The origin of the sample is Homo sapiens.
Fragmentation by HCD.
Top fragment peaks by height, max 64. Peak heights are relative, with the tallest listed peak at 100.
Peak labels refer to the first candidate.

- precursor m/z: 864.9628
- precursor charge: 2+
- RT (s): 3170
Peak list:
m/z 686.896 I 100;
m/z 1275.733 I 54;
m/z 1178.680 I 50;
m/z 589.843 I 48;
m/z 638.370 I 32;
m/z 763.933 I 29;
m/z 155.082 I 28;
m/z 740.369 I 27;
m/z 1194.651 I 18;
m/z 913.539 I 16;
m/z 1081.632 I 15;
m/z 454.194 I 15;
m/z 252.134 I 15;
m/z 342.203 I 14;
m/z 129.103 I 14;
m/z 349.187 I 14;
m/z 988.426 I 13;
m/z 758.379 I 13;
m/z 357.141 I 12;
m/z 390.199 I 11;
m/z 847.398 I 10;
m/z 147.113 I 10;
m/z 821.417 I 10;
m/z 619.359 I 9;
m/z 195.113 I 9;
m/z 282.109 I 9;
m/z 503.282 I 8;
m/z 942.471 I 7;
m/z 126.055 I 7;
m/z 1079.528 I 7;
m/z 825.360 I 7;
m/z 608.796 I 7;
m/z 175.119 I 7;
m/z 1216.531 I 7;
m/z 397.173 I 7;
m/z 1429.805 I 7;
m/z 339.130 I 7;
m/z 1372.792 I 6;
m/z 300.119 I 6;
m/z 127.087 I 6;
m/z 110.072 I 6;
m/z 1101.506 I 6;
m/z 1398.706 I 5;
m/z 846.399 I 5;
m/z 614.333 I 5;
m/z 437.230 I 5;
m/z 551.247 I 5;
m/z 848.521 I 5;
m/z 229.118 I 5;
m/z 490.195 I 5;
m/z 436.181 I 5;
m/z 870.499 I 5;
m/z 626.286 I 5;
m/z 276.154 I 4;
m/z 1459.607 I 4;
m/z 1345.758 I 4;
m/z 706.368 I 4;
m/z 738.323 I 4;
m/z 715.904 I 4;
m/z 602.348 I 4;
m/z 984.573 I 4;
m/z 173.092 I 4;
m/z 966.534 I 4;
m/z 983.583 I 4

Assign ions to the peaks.
147.11 = y1 +K; 276.15 = y2 +E; 390.20 = y3 +N; 503.28 = y4 +I; 602.35 = y5 +V; 913.54 = y8 +PTL; 984.57 = y9 +A; 1081.63 = y10 +P; 1178.68 = y11 +P; 589.84 = y11(2+); 1275.73 = y12 +P; 638.37 = y12(2+); 1372.79 = y13 +P; 686.90 = y13(2+); 1429.81 = y14 +G; 763.93 = y15(2+) +P; 300.12 = b3 +SDP; 357.14 = b4 +G; 454.19 = b5 +P; 551.25 = b6 +P; 129.10 = y1-H2O; 282.11 = b3-H2O; 339.13 = b4-H2O; 436.18 = b5-H2O; 127.09 = internal-PG-CO; 155.08 = internal-PG; 195.11 = internal-PP; 252.13 = internal-PGP; 349.19 = internal-PGPP

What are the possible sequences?
SDPGPPPPAPTLVINEK (99%)

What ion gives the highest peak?
Peak at m/z 686.896, assigned y13(2+): the last 13 residues (PPPPAPTLVINEK), charge 2+.

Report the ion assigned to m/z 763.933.
That's y15(2+) at m/z 763.933, in other words the last 15 residues (PGPPPPAPTLVINEK), charge 2+.